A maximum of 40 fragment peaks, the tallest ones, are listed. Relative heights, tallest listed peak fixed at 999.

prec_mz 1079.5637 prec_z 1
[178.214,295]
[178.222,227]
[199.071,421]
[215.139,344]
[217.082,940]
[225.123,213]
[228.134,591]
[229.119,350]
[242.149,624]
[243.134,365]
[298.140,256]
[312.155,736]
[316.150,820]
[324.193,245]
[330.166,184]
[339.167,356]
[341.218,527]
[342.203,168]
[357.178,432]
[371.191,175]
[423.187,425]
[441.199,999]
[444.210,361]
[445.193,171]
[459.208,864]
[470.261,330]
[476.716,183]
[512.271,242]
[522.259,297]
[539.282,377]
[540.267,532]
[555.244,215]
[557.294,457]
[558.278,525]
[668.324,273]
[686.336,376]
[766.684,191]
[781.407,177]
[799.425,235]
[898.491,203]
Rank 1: EISEVQLVY (very strong)
PTMs: none; Monoisotopic mass: 1078.5546 Da; Precursor error: +1.7 ppm; Intensity explained: 52%; Bonds covered: 7 of 8; Source protein: Vacuolar protein sorting-associated protein 8 homolog (VPS8, Q8N3P4); Residues: 439-447; Taxon: Homo sapiens; Precursor neutral mass: 1078.556 Da; Order not shown by the fragments: E1-I2
Annotated peaks:
- 441.199: b4-H2O
- 459.208: b4
- 316.150: internal-SEV
- 540.267: b5-H2O
- 341.218: internal-VQL
- 558.278: b5
- 357.178: internal-EVQ
- 686.336: b6
- 243.134: b2
- 444.210: internal-SEVQ
- 339.167: internal-EVQ-H2O
- 215.139: a2
- 470.261: internal-EVQL
- 668.324: b6-H2O
- 298.140: internal-SEV-H2O
- 799.425: b7
- 898.491: b8
- 330.166: b3
- 781.407: b7-H2O

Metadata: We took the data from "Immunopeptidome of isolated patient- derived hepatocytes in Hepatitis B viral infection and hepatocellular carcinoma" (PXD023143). The biological source of the sample is Homo sapiens. Recorded for this sample: extract: HLA-I bound peptides (immunoprecipitation). Digestion protocol: none (no protease). The peptide ions were fragmented by HCD; the mass spectrometer was Orbitrap Fusion Lumos.